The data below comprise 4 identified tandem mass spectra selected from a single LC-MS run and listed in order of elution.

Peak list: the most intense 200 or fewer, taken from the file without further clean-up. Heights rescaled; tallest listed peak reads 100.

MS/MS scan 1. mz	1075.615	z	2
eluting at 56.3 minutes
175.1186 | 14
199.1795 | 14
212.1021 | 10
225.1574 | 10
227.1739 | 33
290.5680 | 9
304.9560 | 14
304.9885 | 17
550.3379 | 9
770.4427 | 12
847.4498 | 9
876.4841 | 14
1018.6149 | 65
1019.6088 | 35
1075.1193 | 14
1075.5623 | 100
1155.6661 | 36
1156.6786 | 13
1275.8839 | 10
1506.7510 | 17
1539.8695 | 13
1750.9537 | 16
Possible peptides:
#1 LIATPNPTSVHPALGAHLIAR picked at isotope +1 | high
Marked peaks: 175.12: y1 +R, 1018.61: y10, 1155.67: y11 +H, 1539.87: y15, 770.44: y15^2, 1750.95: y17 +PN, 227.17: b2 +LI, 199.18: a2, 212.10: int(PN), 1156.68: y11 13C

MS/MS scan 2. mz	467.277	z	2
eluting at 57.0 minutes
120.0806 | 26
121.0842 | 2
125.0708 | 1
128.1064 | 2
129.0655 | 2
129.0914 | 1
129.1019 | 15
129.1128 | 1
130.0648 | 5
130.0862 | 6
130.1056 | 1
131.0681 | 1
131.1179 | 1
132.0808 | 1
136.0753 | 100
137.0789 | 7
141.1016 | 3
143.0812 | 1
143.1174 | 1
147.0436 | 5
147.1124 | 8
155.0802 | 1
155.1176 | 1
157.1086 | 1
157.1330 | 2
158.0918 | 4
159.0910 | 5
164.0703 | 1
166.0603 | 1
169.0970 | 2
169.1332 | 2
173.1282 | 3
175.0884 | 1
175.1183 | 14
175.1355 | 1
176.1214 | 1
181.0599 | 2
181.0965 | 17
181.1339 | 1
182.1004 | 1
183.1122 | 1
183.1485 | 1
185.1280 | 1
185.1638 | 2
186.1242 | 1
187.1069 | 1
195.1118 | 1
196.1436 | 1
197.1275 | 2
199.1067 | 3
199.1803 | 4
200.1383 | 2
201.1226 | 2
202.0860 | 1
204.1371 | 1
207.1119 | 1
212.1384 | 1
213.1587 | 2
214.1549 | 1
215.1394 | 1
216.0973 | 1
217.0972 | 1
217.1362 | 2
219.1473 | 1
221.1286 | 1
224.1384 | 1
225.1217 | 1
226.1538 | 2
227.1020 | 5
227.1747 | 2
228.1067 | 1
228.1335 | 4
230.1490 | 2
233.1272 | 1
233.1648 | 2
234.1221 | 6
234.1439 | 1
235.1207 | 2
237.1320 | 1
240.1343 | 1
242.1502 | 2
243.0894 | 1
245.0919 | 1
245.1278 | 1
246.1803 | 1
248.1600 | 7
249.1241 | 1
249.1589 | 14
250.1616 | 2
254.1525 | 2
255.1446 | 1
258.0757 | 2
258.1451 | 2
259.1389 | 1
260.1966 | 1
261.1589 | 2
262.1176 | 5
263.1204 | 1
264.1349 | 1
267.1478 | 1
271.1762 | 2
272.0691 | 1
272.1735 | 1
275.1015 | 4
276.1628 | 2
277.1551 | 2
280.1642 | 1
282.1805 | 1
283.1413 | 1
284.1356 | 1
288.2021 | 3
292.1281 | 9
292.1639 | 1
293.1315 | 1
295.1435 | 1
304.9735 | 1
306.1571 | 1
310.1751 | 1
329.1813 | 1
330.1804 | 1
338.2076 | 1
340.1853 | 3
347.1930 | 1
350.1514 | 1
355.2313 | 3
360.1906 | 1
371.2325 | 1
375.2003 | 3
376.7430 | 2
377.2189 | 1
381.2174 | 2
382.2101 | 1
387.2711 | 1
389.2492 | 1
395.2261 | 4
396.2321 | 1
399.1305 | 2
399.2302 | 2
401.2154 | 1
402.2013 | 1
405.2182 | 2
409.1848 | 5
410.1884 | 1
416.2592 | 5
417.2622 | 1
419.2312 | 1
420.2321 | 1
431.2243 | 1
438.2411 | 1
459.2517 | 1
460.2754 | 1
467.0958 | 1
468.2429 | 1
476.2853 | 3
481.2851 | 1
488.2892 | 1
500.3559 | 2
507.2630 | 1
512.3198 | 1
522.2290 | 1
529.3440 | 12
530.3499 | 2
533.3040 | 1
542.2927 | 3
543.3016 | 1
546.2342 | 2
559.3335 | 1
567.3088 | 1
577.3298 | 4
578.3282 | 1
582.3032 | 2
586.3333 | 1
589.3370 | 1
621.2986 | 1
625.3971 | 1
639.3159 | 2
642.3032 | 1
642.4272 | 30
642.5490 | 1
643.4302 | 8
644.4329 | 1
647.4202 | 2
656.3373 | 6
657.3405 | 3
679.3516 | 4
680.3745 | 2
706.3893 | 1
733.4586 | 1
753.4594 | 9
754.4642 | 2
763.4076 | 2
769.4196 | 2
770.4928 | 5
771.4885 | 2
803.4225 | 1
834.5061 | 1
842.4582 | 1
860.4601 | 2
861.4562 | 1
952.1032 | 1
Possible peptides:
#1 YQLLQLR | very high
Marked peaks: 175.12: y1 +R, 288.20: y2 +L, 416.26: y3 +Q, 529.34: y4 +L, 642.43: y5 +L, 770.49: y6 +Q, 292.13: b2 +YQ, 157.11: y1-18, 158.09: y1-17, 271.18: y2-17, 399.23: y3-17, 512.32: y4-17, 625.40: y5-17, 753.46: y6-17, 275.10: b2-17, 264.13: a2, 377.22: a3, 199.18: int(LL-28), 214.15: int(QL-28), 227.17: int(LL), 242.15: int(QL), 355.23: int(QLL), 129.11: R immonium, 136.08: Y immonium, 137.08: Y immonium 13C, 176.12: y1 13C, 293.13: b2 13C, 417.26: y3 13C, 530.35: y4 13C, 643.43: y5 13C, 644.43: y5 13C2, 754.46: y6-17 13C

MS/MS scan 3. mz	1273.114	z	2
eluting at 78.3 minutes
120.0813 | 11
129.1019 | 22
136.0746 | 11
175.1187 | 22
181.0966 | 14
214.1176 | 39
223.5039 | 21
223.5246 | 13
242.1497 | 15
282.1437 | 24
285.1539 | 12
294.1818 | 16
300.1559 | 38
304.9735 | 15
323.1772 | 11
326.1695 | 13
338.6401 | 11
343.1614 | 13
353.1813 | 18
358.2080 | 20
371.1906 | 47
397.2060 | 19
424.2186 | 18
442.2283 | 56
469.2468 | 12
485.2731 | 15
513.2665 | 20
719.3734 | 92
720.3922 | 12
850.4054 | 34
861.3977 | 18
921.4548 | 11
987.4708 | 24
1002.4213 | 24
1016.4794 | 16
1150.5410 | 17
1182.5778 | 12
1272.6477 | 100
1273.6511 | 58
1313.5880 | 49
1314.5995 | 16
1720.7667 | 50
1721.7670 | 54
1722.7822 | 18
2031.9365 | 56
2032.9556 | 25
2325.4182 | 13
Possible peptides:
#1 EVAAAAPTLPFYYYHMPSMTGVK picked at isotope +1 | high
Marked peaks: 719.37: y7, 850.41: y8 +M, 987.47: y9 +H, 1150.54: y10 +Y, 1313.59: y11 +Y, 1720.77: y14 +PFY, 2031.94: y17 +PTL, 1016.48: y17^2, 300.16: b3 +EVA, 371.19: b4 +A, 442.23: b5 +A, 513.27: b6 +A, 129.10: y1-18, 282.14: b3-18, 353.18: b4-18, 424.22: b5-18, 485.27: a6, 214.12: int(AAA), 242.15: int(VAA), 285.15: int(AAAA), 358.21: int(LPF), 120.08: F immonium, 136.07: Y immonium, 1314.60: y11 13C, 1721.77: y14 13C, 1722.78: y14 13C2, 2032.96: y17 13C

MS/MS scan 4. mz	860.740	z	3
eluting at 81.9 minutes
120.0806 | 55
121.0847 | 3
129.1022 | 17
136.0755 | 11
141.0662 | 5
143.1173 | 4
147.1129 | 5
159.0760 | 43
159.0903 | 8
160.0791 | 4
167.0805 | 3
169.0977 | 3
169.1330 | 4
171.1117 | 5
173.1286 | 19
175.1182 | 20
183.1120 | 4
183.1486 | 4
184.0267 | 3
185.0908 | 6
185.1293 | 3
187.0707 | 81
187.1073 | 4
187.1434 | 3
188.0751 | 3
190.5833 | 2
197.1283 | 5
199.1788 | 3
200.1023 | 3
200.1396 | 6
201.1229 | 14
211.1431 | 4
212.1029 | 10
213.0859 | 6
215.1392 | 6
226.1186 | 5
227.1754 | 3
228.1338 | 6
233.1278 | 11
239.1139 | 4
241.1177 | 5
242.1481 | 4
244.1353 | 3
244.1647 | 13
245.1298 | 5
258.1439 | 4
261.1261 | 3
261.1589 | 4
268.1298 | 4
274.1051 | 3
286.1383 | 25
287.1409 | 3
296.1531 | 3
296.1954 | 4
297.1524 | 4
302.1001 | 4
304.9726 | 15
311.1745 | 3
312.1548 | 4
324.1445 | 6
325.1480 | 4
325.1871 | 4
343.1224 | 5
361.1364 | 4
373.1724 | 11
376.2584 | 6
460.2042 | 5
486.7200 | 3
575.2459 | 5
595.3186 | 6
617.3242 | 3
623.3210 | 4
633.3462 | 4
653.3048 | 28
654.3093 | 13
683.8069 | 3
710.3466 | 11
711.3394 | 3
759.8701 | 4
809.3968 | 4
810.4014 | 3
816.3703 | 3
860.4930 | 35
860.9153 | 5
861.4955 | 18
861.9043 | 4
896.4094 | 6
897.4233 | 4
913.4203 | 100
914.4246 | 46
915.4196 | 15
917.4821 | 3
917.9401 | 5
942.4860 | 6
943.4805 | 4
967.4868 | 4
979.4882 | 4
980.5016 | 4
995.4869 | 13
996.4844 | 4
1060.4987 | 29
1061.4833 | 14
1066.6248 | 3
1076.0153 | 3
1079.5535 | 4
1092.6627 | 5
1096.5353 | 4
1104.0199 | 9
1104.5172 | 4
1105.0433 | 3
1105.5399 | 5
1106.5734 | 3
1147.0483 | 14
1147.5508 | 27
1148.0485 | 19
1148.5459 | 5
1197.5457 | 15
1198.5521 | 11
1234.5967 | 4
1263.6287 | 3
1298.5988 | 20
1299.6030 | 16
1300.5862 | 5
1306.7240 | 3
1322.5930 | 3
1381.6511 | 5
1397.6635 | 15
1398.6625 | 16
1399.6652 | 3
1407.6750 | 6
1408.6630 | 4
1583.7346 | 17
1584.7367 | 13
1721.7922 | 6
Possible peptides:
#1 DAVSGSEVLHWVTHFPYPMYSR picked at isotope +2 | very high
Marked peaks: 175.12: y1 +R, 653.30: y5, 816.37: y6 +Y, 913.42: y7 +P, 1060.50: y8 +F, 1197.55: y9 +H, 1298.60: y10 +T, 1397.66: y11 +V, 1583.73: y12 +W, 1147.05: y19^2, 187.07: b2 +DA, 286.14: b3 +V, 373.17: b4 +S, 995.49: b10, 1381.65: b13 +WVT, 759.87: b14^2 +H, 244.14: y2-18, 268.13: b3-18, 159.08: a2, 258.14: a3, 967.49: a10, 143.12: int(AV-28), 169.10: int(VS-18), 171.11: int(AV), 173.13: int(VT-28), 183.11: int(VT-18), 187.11: int(VS), 201.12: int(VT), 239.11: int(TH), 245.13: int(FP), 274.11: int(GSE), 324.14: int(HW), 361.14: int(SGSE), 120.08: F immonium, 136.08: Y immonium, 159.09: W immonium, 121.08: F immonium 13C, 160.08: a2 13C, 188.08: b2 13C, 287.14: b3 13C, 654.31: y5 13C, 914.42: y7 13C, 996.48: b10 13C, 1147.55: y19^2 13C, 1148.05: y19^2 13C2, 1148.55: y19^2 13C3, 1198.55: y9 13C, 1299.60: y10 13C, 1398.66: y11 13C, 1399.67: y11 13C2, 1584.74: y12 13C

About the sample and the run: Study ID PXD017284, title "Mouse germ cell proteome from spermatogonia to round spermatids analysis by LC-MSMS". organism=Mus musculus. Lysis in urea/thiourea/SDS buffer, DTT reduction, IAM alkylation, trypsin digestion; high-pH reversed-phase fractionation into five fractions; Ultimate 3000 nanoLC with Q Exactive HF data-dependent MS/MS. Recorded for this sample: material: male germ cells; fraction: fraction 5. Digestion enzyme: trypsin. MS2 spectra: HCD, acquired on Q Exactive HF.